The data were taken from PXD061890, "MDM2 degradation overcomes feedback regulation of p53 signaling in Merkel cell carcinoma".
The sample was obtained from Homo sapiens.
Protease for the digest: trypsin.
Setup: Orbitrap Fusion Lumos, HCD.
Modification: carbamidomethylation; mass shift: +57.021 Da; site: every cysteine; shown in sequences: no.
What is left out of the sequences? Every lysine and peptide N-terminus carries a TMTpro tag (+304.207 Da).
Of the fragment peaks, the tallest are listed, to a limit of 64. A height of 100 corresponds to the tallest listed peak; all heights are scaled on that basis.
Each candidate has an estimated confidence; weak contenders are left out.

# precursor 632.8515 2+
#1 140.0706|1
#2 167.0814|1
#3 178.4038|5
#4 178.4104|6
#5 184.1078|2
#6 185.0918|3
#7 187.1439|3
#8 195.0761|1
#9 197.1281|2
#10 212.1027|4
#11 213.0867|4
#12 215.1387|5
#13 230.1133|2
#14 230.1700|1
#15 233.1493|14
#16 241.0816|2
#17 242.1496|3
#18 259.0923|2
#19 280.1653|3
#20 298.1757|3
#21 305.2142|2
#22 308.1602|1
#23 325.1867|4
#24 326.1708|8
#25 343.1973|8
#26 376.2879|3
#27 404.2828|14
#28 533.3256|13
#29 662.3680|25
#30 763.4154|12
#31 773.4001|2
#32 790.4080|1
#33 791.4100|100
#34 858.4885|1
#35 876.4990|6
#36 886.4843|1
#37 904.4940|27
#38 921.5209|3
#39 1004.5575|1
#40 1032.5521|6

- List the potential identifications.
    VEEEIQTL (0.99)

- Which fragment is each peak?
  m/z 791.4100: b4
m/z 904.4940: b5
m/z 662.3680: b3
m/z 233.1493: y2
m/z 404.2828: b1
m/z 533.3256: b2
m/z 763.4154: a4
m/z 343.1973: y3-H2O
m/z 876.4990: a5
m/z 1032.5521: b6
m/z 215.1387: y2-H2O
m/z 212.1027: internal-QT-H2O
m/z 242.1496: internal-IQ
m/z 376.2879: a1
m/z 259.0923: internal-EE
m/z 241.0816: internal-EE-H2O
m/z 773.4001: b4-H2O
m/z 230.1133: internal-QT
m/z 305.2142: cleaved tag
m/z 1004.5575: a6
m/z 886.4843: b5-H2O

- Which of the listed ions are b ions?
  b1, b2, b3, b4, b5 and b6.

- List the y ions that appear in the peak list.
  y2.